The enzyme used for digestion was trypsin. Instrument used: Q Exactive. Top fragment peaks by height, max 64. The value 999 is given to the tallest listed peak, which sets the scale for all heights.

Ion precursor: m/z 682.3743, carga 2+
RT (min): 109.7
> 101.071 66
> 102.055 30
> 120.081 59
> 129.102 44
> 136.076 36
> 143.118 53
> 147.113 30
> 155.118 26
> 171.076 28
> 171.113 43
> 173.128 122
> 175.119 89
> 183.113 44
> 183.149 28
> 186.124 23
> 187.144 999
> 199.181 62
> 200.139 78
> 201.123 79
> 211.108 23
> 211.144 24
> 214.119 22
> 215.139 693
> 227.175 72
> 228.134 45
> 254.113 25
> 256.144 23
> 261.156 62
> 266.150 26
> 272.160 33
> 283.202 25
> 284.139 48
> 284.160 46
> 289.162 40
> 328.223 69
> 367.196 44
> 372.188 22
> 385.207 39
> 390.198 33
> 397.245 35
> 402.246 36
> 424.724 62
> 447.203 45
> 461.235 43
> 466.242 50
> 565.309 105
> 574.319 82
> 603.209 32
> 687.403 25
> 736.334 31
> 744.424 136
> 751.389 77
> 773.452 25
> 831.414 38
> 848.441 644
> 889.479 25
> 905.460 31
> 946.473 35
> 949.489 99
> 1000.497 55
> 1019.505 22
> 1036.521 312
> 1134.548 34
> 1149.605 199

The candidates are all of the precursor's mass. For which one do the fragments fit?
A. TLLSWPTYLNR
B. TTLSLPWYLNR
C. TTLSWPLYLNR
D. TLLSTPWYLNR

The answer is D. The counts of b and y ions that match are 9 for A, 7 for B, 4 for C and 12 for D.

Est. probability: 0.99
Peaks accounted for: 136.076 = Imm-Y; 173.128 = internal LS-CO; 175.119 = y1; 183.113 = internal LS-H2O; 187.144 = a2; 199.181 = internal LL-CO; 200.139 = internal LN-CO; 201.123 = internal LS; 215.139 = b2; 227.175 = internal LL; 228.134 = internal LN; 256.144 = internal PW-CO; 284.139 = internal PW; 289.162 = y2; 328.223 = b3; 397.245 = b4-H2O; 402.246 = y3; 424.724 = y6(2+); 447.203 = internal PWY; 466.242 = y7-H2O(2+); 565.309 = y4; 751.389 = y5; 831.414 = y6-NH3; 848.441 = y6; 949.489 = y7; 1036.521 = y8; 1149.605 = y9
Probable second peptide in the scan: TLGLSDSGEEVNVGILAEGGK [z=3] - 147.113 = y1; 261.156 = y3; 272.160 = b3; 390.198 = y4; 461.235 = y5; 574.319 = y6; 687.403 = y7; 744.424 = y8